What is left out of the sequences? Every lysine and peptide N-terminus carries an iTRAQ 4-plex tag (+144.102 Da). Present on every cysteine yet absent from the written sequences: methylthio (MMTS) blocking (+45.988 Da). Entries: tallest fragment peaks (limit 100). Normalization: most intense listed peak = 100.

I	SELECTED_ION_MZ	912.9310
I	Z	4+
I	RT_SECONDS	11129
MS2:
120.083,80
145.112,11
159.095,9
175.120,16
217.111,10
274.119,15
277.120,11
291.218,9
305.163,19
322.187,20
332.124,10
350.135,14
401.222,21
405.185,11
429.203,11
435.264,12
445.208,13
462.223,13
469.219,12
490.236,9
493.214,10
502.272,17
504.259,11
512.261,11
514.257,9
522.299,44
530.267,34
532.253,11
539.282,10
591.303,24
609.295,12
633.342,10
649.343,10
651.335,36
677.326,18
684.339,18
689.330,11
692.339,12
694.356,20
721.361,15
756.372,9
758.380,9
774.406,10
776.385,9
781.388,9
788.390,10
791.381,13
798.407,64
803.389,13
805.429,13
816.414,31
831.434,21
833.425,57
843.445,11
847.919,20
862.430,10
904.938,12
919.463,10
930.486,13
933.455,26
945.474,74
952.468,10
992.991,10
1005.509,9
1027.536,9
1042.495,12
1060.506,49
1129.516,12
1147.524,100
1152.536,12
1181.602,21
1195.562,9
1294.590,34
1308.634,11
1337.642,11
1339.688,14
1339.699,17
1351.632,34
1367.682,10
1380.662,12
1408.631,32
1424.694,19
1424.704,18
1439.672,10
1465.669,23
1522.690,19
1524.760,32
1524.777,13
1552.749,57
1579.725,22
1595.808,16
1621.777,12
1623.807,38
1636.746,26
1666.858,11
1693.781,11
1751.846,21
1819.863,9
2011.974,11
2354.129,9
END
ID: AGQEFRPPPGWGQAAGGGFGGGGGGFSDFFESIFR
Estimated confidence: confident, 99%
Chemical formula: C165[13C]3H230N45[15N]O47
Calculated mass: 3647.7092 Da
Bond coverage: 31 of 34
From protein: J domain-containing protein (DN052_11735, A0A2W1KFB7)
Taxon: Acidithiobacillus ferrooxidans
Ions assigned:
- 120.083: imm(F)
- 175.120: y1
- 305.163: y2-NH3
- 322.187: y2
- 401.222: b3
- 435.264: y3
- 502.272: a4
- 512.261: b4-H2O
- 522.299: y4
- 530.267: b4
- 591.303: b10²⁺
- 633.342: y5-H2O
- 651.335: y5
- 677.326: b5
- 684.339: b11²⁺
- 781.388: y6-NH3
- 798.407: y6
- 803.389: b14-H2O²⁺
- 805.429: a6
- 816.414: b6-NH3
- 833.425: b6
- 847.919: b15²⁺
- 904.938: b17²⁺
- 930.486: b7
- 933.455: b18²⁺
- 945.474: y7
- 1027.536: b8
- 1042.495: y8-H2O
- 1060.506: y8
- 1129.516: y9-H2O
- 1147.524: y9
- 1181.602: b10
- 1294.590: y10
- 1339.688: a11
- 1351.632: y11
- 1367.682: b11
- 1408.631: y12
- 1424.704: b12
- 1465.669: y13
- 1522.690: y14
- 1524.760: a13
- 1552.749: b13
- 1579.725: y15
- 1595.808: a14
- 1623.807: b14
- 1636.746: y16
- 1751.846: b16

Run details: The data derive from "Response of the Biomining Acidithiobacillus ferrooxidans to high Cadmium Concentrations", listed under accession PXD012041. Derived from Acidithiobacillus ferrooxidans ATCC 53993. Proteolysis: trypsin. What were the spectra measured on? TripleTOF 5600.